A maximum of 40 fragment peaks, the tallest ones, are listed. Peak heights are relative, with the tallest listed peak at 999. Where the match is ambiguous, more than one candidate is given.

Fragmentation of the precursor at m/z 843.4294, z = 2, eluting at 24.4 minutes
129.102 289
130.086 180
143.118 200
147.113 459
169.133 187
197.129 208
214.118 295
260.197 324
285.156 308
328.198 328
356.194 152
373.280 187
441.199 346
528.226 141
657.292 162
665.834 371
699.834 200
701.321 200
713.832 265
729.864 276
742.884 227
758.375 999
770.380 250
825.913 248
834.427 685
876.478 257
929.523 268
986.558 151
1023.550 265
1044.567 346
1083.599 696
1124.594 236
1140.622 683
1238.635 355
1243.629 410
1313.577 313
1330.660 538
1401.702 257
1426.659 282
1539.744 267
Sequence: GLGGASCGPGPMGRDIIK - 99%
Mass error: +3.2 ppm | Taxon: Akkermansia muciniphila | Observed mass: 1684.844 Da | Stretches of unproven order: G1-L2, P9-G10, P11-D15
Marked peaks: 129.102: y1-H2O; 130.086: y1-NH3; 143.118: a2; 147.113: y1; 260.197: y2; 285.156: b4; 328.198: a5; 356.194: b5; 373.280: y3; 528.226: b7-H2O; 657.292: b15^2+; 665.834: y13^2+; 713.832: b16^2+; 729.864: y15^2+; 758.375: y16^2+; 770.380: b17^2+; 834.427: precursor-H2O^2+; 929.523: y8; 1083.599: y10; 1140.622: y11; 1243.629: y12; 1313.577: b15; 1330.660: y13; 1401.702: y14; 1426.659: b16; 1539.744: b17

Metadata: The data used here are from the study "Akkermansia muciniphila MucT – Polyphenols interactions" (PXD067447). Species of origin: Akkermansia muciniphila ATCC BAA-835. Digestion protease: trypsin. Fragmentation was carried out by HCD, with Orbitrap Exploris 480 as the instrument.